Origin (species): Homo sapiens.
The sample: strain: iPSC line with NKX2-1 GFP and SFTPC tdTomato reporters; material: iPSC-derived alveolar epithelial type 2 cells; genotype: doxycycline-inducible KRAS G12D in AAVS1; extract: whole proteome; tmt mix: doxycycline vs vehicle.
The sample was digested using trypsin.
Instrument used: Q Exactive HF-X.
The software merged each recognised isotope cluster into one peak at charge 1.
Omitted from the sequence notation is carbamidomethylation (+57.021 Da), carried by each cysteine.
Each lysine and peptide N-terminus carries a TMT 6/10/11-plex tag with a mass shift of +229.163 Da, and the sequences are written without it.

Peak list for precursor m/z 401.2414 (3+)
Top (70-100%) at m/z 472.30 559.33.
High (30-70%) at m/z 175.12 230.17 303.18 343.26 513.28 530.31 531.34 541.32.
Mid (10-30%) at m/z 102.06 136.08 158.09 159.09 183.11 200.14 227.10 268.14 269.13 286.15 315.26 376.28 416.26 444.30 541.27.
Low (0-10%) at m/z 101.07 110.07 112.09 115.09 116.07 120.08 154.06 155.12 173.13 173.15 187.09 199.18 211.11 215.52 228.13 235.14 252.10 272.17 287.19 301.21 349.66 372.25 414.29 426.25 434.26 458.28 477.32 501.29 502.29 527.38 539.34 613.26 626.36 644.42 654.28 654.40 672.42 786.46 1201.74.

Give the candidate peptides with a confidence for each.
LESLNIQR
Match confidence: high

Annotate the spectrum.
472.30 -> b2, 559.33 -> b3, 175.12 -> y1, 230.17 -> tag ion, 343.26 -> b1, 530.31 -> y4, 541.32 -> b3-H2O, 303.18 -> y2, 513.28 -> y4-NH3, 531.34 -> a3, 416.26 -> y3, 286.15 -> y2-NH3, 315.26 -> a1, 444.30 -> a2, 200.14 -> int LN-CO, 102.06 -> immonium E, 158.09 -> y1-NH3, 672.42 -> b4, 228.13 -> int LN, 644.42 -> a4, 786.46 -> b5, 112.09 -> immonium R-NH3, 626.36 -> y5-NH3, 654.40 -> b4-H2O, 101.07 -> immonium Q

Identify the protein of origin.
Eukaryotic translation initiation factor 3 subunit A (EIF3A, Q14152), residues 582 to 589.

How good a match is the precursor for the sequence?
The error is -0.5 ppm relative to the theoretical m/z of 401.2416.